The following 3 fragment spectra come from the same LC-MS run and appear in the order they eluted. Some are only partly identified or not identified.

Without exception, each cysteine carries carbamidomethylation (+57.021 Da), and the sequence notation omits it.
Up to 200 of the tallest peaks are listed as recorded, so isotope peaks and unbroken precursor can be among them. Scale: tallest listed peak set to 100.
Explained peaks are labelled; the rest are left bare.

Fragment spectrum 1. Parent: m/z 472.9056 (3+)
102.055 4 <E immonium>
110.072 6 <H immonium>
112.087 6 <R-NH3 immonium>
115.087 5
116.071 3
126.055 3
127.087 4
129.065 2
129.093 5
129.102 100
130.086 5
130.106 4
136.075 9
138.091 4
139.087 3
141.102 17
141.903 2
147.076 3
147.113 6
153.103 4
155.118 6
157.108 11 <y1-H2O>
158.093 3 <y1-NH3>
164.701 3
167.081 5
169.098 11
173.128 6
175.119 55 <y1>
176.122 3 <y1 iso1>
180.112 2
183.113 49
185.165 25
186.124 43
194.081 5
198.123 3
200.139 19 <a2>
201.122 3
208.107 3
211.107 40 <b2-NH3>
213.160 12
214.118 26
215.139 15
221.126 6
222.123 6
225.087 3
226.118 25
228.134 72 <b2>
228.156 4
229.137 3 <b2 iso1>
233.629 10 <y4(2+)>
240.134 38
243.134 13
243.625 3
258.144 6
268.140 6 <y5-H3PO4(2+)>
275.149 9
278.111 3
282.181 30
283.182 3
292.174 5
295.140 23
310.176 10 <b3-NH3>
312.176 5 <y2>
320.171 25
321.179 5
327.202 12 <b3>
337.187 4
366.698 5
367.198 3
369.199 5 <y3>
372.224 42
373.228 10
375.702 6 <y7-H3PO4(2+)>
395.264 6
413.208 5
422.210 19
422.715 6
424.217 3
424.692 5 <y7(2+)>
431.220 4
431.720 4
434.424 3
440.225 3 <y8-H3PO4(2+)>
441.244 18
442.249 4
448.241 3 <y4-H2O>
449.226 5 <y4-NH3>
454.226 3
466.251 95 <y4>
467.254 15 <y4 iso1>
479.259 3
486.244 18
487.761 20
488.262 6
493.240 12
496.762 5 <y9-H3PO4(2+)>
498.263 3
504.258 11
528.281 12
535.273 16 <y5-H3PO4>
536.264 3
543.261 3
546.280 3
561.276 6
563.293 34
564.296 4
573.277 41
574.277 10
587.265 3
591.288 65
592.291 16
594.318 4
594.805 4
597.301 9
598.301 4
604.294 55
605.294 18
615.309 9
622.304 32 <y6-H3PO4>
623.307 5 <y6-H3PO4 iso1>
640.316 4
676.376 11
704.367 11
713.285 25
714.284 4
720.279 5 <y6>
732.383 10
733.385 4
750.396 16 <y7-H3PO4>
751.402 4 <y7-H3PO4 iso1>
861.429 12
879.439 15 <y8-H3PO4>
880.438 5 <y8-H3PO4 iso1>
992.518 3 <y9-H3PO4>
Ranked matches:
  LNVLEKSS[+79.9663]PGHR (0.98)
Matched intensity: 30% | Residues the ladder does not order: L1-N2, L4-E5, S7-S8

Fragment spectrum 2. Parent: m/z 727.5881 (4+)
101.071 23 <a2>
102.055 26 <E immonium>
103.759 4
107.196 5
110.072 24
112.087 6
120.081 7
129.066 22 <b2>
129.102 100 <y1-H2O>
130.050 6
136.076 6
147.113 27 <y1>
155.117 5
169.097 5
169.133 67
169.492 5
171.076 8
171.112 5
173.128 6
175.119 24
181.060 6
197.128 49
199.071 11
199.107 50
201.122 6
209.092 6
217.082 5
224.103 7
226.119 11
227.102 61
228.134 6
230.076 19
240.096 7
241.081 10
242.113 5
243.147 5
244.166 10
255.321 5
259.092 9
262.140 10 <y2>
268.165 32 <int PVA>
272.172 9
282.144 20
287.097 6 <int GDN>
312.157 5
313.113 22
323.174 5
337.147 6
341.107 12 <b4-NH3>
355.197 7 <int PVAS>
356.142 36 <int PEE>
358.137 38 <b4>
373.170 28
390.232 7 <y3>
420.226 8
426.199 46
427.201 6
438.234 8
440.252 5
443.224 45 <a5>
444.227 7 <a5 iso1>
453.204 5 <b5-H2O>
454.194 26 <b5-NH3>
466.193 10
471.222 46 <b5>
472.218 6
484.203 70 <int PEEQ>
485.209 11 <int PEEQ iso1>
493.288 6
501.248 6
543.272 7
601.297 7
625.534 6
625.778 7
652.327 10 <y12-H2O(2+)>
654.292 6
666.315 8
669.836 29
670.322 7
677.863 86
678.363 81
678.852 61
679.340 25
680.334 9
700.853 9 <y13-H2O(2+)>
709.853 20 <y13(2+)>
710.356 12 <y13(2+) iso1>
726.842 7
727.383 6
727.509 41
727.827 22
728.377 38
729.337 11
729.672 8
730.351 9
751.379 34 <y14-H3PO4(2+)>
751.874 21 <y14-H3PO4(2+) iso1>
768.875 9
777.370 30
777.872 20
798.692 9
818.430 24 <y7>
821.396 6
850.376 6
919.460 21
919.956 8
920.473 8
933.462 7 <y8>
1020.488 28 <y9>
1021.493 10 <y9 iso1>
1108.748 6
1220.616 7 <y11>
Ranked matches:
  AGDNIPEEQPVAST[+79.9663]PTTVSDGENKKDK (0.45)
  AGDNIPEEQPVASTPT[+79.9663]TVSDGENKKDK (0.35)
  AGDNIPEEQPVASTPTT[+79.9663]VSDGENKKDK (0.05)
  none of these (0.15)

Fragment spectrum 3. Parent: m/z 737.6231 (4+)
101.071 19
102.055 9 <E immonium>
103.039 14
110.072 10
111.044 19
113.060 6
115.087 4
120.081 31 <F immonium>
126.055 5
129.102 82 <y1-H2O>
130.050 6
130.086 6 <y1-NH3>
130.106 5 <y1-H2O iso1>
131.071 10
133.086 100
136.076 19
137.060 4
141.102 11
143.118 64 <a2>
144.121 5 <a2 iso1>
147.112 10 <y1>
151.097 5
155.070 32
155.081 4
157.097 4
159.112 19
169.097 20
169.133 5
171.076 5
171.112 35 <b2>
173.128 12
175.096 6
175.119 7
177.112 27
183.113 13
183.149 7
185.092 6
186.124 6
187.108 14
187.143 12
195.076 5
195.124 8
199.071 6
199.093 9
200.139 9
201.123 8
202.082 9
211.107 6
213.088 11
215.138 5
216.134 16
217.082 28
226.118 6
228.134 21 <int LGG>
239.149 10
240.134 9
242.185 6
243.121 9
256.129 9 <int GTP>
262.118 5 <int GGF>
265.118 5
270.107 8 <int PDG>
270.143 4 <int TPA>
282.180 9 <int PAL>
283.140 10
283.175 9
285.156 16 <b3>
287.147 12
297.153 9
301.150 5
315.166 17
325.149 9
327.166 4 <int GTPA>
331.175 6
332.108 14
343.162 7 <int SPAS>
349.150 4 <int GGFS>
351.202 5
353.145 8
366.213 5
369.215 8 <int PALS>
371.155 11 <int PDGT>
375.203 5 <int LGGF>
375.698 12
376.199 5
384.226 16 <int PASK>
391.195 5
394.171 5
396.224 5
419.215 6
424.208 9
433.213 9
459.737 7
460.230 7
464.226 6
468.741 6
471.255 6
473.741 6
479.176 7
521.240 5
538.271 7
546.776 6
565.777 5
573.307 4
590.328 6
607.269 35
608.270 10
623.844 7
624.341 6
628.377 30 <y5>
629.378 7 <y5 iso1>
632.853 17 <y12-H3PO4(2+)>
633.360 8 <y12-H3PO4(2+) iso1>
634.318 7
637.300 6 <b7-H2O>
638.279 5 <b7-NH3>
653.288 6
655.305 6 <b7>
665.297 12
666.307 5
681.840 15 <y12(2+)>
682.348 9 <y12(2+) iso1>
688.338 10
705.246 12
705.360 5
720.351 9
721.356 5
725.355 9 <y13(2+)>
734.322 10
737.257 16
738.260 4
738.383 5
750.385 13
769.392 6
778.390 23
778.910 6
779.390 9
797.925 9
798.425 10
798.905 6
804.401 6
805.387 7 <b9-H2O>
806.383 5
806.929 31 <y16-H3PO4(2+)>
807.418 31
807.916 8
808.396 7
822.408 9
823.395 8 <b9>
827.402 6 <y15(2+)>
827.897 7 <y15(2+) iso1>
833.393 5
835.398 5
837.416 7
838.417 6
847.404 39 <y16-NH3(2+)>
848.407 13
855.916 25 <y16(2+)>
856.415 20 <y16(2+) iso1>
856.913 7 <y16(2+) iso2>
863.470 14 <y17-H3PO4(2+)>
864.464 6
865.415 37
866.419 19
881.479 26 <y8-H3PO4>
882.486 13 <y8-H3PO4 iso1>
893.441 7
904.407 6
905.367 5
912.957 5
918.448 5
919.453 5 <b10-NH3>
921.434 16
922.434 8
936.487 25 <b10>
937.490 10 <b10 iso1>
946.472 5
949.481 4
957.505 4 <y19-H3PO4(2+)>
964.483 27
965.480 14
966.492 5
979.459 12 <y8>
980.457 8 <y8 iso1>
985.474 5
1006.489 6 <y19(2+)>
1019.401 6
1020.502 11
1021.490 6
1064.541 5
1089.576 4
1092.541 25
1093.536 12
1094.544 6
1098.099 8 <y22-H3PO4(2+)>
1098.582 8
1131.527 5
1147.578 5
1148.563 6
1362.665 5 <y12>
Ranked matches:
  GLNPDGTPALSTLGGFSPASKPSS[+79.9663]PREVK (0.75)
  GLNPDGTPALSTLGGFSPASKPS[+79.9663]SPREVK (0.15)

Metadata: The sample derives from Homo sapiens. Sample conditions: health: multiple myeloma; strain: AMO-1; extract: phosphopeptide enrichment (Fe3+-IMAC). The proteins had been digested by trypsin. Acquisition: HCD on Q Exactive Plus.